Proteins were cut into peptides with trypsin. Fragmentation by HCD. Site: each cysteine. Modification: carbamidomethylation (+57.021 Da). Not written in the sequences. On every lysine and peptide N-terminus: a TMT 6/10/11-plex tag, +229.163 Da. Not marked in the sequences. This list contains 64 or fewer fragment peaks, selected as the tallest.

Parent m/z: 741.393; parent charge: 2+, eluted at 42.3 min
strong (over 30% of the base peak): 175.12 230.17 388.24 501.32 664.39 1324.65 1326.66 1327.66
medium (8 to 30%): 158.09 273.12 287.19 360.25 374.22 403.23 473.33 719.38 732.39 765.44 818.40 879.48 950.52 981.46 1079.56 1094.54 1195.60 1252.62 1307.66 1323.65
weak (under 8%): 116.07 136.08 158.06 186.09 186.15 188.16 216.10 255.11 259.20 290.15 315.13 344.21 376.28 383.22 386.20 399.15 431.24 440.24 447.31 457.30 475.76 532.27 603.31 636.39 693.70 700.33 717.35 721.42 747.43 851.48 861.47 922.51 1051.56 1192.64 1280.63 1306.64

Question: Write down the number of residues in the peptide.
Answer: The peptide has 11 residues.

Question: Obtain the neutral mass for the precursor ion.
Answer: 1480.771 Da. Working: subtract the proton mass 1.00728 from the m/z, then multiply by 2.

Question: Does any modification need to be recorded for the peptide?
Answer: Negative.

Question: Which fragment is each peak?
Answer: y1 at 175.12, cleaved tag at 230.17, b3 at 501.32, b4 at 664.39, b2 at 388.24, b8 at 1079.56, y3 at 403.23, b6 at 879.48, b10 at 1307.66, y8 at 981.46, b7 at 950.52, y2-NH3 at 273.12, b5 at 765.44, a2 at 360.25, b1 at 287.19, a3 at 473.33, prec-H2O 2+ at 732.39, y1-NH3 at 158.09, y7 at 818.40, y9 at 1094.54, y10 at 1195.60, y3-NH3 at 386.20, a8 at 1051.56, y2 at 290.15, a4 at 636.39, y6 at 717.35, y5 at 603.31, b5-H2O at 747.43, a1 at 259.20, Imm-Y at 136.08, y6-NH3 at 700.33, NAE internal at 315.13, b6-H2O at 861.47, TN internal at 216.10, y4 at 532.27, NA internal at 186.09, b9 at 1192.64, a6 at 851.48

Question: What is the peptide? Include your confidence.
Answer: GTIYTNAEIDR
Estimated confidence: 0.99
Alternative assignments: none

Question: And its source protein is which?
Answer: Protocadherin Fat 4 (FAT4, Q6V0I7, Homo sapiens), residues 1476 to 1486.

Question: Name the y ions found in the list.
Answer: y1, y2, y3, y4, y5, y6, y7, y8, y9 and y10.

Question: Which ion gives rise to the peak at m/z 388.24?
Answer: The peak at m/z 388.24 is b2: the first 2 residues (GT), charge 1+.